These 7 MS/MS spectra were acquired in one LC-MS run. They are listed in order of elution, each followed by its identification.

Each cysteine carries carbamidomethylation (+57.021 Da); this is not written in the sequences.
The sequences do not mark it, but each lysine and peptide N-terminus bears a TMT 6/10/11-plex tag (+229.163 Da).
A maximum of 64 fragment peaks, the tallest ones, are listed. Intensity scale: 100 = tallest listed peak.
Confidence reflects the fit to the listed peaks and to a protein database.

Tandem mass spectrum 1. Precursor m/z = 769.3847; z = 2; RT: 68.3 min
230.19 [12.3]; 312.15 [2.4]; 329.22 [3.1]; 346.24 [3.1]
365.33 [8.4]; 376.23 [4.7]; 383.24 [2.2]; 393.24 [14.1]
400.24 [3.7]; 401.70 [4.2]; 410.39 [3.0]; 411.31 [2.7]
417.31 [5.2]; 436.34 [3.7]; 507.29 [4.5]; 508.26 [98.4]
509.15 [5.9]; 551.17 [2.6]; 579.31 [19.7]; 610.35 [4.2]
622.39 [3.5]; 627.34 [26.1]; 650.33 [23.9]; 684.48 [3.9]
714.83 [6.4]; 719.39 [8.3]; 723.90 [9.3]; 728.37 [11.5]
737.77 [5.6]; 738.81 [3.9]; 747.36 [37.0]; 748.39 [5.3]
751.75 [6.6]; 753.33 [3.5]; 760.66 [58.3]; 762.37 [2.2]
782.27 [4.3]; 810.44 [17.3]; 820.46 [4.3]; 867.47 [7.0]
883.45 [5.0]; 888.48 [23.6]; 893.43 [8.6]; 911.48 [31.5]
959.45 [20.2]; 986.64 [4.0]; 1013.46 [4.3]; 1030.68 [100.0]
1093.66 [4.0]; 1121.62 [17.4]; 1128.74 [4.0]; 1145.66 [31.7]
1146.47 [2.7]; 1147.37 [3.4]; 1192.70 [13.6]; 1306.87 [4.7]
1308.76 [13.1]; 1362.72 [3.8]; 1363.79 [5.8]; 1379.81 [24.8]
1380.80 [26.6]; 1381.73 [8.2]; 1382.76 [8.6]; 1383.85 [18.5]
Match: YDAACTPIANGR
Match confidence: very strong, 99%
Peak assignments: 346.24 [y3]; 417.31 [y4]; 627.34 [y6]; 728.37 [y7]; 888.48 [y8]; 959.45 [y9]; 1030.68 [y10]; 1145.66 [y11]; 393.24 [b1]; 508.26 [b2]; 579.31 [b3]; 650.33 [b4]; 810.44 [b5]; 911.48 [b6]; 1121.62 [b8]; 1192.70 [b9]; 1363.79 [b11]; 329.22 [y3-NH3]; 400.24 [y4-NH3]; 610.35 [y6-NH3]; 1013.46 [y10-NH3]; 893.43 [b6-H2O]; 365.33 [a1]; 622.39 [a4]; 883.45 [a6]; 1093.66 [a8]; 760.66 [precursor-H2O++]; 509.15 [b2 isotope]; 1146.47 [y11 isotope]

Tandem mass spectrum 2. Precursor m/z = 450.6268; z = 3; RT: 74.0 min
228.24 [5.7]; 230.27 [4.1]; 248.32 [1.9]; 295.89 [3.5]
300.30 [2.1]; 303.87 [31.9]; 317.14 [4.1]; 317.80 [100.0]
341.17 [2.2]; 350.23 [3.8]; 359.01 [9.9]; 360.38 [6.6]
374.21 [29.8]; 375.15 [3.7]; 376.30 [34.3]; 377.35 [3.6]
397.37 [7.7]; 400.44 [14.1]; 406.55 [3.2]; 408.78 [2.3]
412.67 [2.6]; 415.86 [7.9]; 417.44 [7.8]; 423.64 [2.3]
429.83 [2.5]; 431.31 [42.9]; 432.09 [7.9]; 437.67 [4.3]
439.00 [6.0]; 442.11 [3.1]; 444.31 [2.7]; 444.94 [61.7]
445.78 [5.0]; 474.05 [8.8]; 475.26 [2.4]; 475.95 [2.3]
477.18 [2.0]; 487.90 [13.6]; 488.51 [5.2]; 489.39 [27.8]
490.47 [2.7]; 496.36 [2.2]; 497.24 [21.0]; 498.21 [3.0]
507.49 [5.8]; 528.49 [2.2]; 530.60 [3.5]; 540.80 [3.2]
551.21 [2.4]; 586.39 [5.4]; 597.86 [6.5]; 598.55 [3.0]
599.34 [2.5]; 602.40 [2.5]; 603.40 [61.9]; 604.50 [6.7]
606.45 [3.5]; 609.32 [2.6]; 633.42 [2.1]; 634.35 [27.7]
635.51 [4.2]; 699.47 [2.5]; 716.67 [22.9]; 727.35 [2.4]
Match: VAPHLNLK
Match confidence: very strong, 99%
Peak assignments: 376.30 [y1]; 489.39 [y2]; 603.40 [y3]; 716.67 [y4]; 359.01 [y4++]; 400.44 [b2]; 497.24 [b3]; 634.35 [b4]; 374.21 [b5++]; 431.31 [b6++]; 487.90 [b7++]; 317.80 [b4++ or y6+++]; 444.94 [precursor-H2O+++]; 377.35 [y1 isotope]; 490.47 [y2 isotope]; 498.21 [b3 isotope]; 604.50 [y3 isotope]; 635.51 [b4 isotope]

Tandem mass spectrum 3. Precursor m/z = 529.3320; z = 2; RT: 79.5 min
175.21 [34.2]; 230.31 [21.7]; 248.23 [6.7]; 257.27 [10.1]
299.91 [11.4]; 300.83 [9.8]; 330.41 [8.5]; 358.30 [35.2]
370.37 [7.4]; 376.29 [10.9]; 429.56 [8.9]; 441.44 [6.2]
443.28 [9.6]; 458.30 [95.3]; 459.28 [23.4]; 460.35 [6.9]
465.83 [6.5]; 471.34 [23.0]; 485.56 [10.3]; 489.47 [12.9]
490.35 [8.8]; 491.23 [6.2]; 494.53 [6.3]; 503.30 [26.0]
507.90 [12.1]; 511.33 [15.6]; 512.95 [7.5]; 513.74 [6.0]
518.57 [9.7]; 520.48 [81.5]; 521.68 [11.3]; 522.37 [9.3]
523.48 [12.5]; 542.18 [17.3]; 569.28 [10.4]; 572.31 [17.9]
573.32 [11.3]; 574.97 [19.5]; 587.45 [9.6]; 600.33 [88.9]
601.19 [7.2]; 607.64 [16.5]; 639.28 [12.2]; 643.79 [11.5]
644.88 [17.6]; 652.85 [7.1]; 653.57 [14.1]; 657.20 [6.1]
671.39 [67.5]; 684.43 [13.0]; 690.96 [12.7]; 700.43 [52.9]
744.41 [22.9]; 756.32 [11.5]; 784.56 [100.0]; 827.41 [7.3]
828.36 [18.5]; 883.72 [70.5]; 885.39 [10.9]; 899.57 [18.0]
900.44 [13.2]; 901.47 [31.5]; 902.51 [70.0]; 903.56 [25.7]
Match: QLEALVR
Match confidence: very strong, 98%
Peak assignments: 175.21 [y1]; 458.30 [y4]; 587.45 [y5]; 700.43 [y6]; 358.30 [b1]; 471.34 [b2]; 600.33 [b3]; 671.39 [b4]; 784.56 [b5]; 883.72 [b6]; 370.37 [y3-NH3]; 441.44 [y4-NH3]; 443.28 [a2]; 572.31 [a3]; 520.48 [precursor-H2O++]; 459.28 [y4 isotope]; 601.19 [b3 isotope]

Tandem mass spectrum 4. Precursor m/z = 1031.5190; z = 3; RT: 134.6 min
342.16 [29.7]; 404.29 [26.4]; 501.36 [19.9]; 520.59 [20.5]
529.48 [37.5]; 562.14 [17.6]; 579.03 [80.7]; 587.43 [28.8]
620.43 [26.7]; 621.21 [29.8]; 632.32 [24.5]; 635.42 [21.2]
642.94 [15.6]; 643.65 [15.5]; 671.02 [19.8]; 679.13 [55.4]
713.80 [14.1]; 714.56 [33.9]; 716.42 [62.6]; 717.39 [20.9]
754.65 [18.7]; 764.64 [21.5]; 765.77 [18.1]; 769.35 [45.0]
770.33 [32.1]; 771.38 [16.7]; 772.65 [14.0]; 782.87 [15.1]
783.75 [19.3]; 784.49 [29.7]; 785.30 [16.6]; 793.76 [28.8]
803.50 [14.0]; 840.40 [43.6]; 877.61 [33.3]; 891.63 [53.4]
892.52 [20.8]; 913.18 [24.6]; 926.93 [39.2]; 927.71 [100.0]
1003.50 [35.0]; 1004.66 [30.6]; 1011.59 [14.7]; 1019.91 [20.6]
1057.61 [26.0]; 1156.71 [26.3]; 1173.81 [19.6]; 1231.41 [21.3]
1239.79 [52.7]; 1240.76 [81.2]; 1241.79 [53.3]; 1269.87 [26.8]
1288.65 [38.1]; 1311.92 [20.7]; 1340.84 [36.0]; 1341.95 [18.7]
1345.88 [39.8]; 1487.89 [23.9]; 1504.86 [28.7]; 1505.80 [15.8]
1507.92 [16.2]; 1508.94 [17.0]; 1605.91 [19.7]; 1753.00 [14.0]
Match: TAVTNPEDVLAFTSEDGLYAHLDQTR
Match confidence: very strong, 99%
Peak assignments: 404.29 [y3]; 632.32 [y5]; 769.35 [y6]; 840.40 [y7]; 1003.50 [y8]; 587.43 [y10++]; 1288.65 [y11]; 803.50 [y14++]; 501.36 [b3]; 716.42 [b5]; 1057.61 [b8]; 529.48 [b8++]; 1156.71 [b9]; 635.42 [b10++]; 1340.84 [b11]; 671.02 [b11++]; 1487.89 [b12]; 1231.41 [b21++]; 579.03 [b9++ or y15-H2O+++]; 717.39 [b5 isotope]; 1341.95 [b11 isotope]

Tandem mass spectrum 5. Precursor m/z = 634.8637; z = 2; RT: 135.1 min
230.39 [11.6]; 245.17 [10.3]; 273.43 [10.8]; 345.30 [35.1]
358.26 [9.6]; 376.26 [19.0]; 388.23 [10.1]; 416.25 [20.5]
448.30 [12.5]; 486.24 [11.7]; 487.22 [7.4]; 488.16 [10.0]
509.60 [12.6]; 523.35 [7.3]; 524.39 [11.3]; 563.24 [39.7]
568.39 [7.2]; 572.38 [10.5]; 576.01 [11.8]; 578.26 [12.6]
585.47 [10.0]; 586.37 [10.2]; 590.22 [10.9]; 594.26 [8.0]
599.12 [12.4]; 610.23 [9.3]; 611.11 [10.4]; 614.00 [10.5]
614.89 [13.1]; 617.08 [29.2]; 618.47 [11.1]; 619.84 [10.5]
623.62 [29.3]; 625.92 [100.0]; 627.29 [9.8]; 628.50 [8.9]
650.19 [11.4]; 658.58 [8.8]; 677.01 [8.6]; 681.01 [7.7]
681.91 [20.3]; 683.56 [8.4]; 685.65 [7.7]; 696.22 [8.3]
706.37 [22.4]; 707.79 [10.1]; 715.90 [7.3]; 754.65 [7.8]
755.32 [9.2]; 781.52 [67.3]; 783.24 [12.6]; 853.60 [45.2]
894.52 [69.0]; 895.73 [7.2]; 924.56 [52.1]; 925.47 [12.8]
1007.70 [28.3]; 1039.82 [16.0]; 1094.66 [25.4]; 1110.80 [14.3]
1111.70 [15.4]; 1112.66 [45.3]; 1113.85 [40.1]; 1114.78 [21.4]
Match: DAFAFLLSR
Match confidence: very strong, 99%
Peak assignments: 706.37 [y6]; 853.60 [y7]; 924.56 [y8]; 345.30 [b1]; 416.25 [b2]; 563.24 [b3]; 781.52 [b5]; 894.52 [b6]; 1007.70 [b7]; 1094.66 [b8]; 358.26 [y3-NH3]; 388.23 [a2]; 625.92 [precursor-H2O++]; 925.47 [y8 isotope]

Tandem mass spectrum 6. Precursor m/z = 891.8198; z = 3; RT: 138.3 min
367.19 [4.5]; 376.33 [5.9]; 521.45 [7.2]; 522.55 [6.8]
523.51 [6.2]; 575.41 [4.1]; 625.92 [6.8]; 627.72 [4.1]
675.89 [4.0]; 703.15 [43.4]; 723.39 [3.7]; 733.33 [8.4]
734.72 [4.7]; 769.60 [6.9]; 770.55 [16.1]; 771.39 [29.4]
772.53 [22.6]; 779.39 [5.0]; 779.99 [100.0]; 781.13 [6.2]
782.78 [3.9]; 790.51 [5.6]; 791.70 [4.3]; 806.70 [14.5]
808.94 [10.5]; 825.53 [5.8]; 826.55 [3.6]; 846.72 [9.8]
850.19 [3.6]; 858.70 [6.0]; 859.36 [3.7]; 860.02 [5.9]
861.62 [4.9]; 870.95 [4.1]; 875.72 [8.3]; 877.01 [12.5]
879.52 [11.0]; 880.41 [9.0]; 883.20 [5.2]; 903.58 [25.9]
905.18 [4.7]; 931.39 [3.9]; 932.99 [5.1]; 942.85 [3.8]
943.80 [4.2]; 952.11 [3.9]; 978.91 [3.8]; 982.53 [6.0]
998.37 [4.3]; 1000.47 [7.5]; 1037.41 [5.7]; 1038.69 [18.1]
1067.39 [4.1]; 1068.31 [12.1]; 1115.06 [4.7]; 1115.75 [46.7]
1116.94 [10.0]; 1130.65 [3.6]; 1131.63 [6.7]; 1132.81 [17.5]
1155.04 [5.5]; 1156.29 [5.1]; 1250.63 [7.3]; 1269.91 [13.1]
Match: FVVQSLPDPGPGPDGPIPETVVAR
Match confidence: strong, 90%
Peak assignments: 771.39 [y7]; 1038.69 [y10]; 1250.63 [y12]; 625.92 [y12++]; 703.15 [y14++]; 779.99 [y16++]; 575.41 [b3]; 790.51 [b5]; 903.58 [b6]; 1269.91 [b10]; 846.72 [b15++]; 952.11 [b17++]; 877.01 [y18-H2O++]; 1115.75 [b20++ or b8]

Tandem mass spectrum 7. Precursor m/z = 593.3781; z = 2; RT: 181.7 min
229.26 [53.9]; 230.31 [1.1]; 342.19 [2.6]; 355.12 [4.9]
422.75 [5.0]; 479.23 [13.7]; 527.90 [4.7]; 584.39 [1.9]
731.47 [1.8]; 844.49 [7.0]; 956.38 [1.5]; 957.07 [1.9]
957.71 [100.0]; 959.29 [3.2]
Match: IVASMLLPL
Match confidence: strong, 90%
Peak assignments: 229.26 [y2]; 342.19 [y3]; 731.47 [b5]; 844.49 [b6]; 957.71 [b7]

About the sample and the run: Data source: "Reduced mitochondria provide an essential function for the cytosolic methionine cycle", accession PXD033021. In terms of species, the sample is from Paratrimastix pyriformis. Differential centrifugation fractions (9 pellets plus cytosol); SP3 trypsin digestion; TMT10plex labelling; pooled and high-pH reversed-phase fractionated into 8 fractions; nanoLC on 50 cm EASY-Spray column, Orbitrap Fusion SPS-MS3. Experimental condition: material: cells; tmt channels: differential centrifugation subcellular fractions (LOPIT). Proteolysis: trypsin. Instrument: Orbitrap Fusion; fragmentation: CID. Fragment m/z values are accurate only to about 0.5.